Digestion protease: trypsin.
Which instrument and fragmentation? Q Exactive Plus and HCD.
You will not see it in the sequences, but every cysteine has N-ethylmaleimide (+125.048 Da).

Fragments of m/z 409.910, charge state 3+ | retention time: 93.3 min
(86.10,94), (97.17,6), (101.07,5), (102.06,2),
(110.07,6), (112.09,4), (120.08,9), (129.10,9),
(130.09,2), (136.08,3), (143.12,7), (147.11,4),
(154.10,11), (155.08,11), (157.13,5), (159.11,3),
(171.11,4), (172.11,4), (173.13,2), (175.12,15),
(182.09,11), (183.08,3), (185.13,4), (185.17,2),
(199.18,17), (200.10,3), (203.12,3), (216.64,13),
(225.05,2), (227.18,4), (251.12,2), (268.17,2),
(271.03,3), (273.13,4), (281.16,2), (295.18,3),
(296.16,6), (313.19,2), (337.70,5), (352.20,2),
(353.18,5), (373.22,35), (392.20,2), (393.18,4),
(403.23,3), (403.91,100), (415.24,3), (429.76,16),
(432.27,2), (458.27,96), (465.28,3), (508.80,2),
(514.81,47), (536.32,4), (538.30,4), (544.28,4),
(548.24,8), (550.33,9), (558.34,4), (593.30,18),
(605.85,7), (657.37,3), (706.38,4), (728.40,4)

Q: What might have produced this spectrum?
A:
1) QALGIALETRR | 99%

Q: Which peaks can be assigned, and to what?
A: immonium L/I 86.10; a1 101.07; immonium E 102.06; immonium R-NH3 112.09; LG-CO internal 143.12; AL-CO internal 157.13; LG internal 171.11; a2 172.11; y1 175.12; b2-H2O 182.09; b2-NH3 183.08; AL internal 185.13; b2 200.10; y3(2+) 216.64; y4(2+) 281.16; b3-H2O 295.18; b3-NH3 296.16; b3 313.19; y5(2+) 337.70; b4-H2O 352.20; b4-NH3 353.18; y6(2+) 373.22; precursor-H2O(3+) 403.91; y3-NH3 415.24; y7(2+) 429.76; y3 432.27; y8(2+) 458.27; b5-H2O 465.28; y9(2+) 514.81; b6-H2O 536.32; y4-NH3 544.28; y10(2+) 550.33; y5-NH3 657.37; y6-NH3 728.40

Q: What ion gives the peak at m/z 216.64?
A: For m/z 216.64, the assignment is y3(2+): the last 3 residues (TRR), charge 2+.

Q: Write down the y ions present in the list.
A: y1, y3, y4, y5, y6, y7, y8, y9 and y10.